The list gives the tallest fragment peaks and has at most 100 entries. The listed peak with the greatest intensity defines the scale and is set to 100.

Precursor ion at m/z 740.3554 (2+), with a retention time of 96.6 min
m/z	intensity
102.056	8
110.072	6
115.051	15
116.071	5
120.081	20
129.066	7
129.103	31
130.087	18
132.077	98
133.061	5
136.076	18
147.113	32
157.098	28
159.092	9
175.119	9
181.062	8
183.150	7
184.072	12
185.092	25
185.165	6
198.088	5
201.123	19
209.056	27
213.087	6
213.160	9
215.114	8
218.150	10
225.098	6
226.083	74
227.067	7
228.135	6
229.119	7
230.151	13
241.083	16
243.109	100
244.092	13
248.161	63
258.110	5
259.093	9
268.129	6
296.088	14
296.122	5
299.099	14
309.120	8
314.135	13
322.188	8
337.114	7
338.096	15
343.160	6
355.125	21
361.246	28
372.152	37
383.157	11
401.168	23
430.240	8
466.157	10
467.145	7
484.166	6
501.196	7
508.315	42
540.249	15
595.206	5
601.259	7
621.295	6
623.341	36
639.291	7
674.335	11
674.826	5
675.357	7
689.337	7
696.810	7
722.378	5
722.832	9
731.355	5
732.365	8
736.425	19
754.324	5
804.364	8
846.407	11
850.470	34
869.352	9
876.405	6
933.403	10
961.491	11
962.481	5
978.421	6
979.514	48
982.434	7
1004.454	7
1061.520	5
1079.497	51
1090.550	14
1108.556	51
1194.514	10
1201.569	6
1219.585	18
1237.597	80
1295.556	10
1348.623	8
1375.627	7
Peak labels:
| m/z | ion |
|---|---|
| 102.056 | immonium E |
| 120.081 | immonium F |
| 129.103 | y1-18 |
| 130.087 | y1-17 |
| 147.113 | y1 |
| 201.123 | internal-LD-28 |
| 215.114 | a2 |
| 225.098 | b2-18 |
| 226.083 | b2-17 |
| 228.135 | internal-NL |
| 229.119 | internal-LD |
| 230.151 | y2-18 |
| 241.083 | internal-EE-18 |
| 243.109 | b2 |
| 244.092 | internal-EN |
| 248.161 | y2 |
| 258.110 | internal-QE |
| 259.093 | internal-EE |
| 343.160 | internal-NLD |
| 355.125 | b3-17 |
| 361.246 | y3 |
| 372.152 | b3 |
| 484.166 | b4-17 |
| 501.196 | b4 |
| 508.315 | y4 |
| 623.341 | y5 |
| 731.355 | parent-18^2 |
| 736.425 | y6 |
| 850.470 | y7 |
| 962.481 | y8-17 |
| 979.514 | y8 |
| 1090.550 | y9-18 |
| 1108.556 | y9 |
| 1219.585 | y10-18 |
| 1237.597 | y10 |
| 1348.623 | y11-17 |
Putative peptide: NQEEENLDFITK [near certain]
Modified residues: none
Molecular formula: C63H98N16O25
Theoretical neutral mass: 1478.6889 Da
Precursor mass error: +5.0 ppm
Matched intensity: 55%
Bonds covered: 10 of 11
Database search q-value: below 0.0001
Residues whose order the peaks leave open: N1-Q2

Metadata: The sample comes from Mus musculus. The proteins underwent trypsin digestion. Acquisition: HCD on Q Exactive Plus.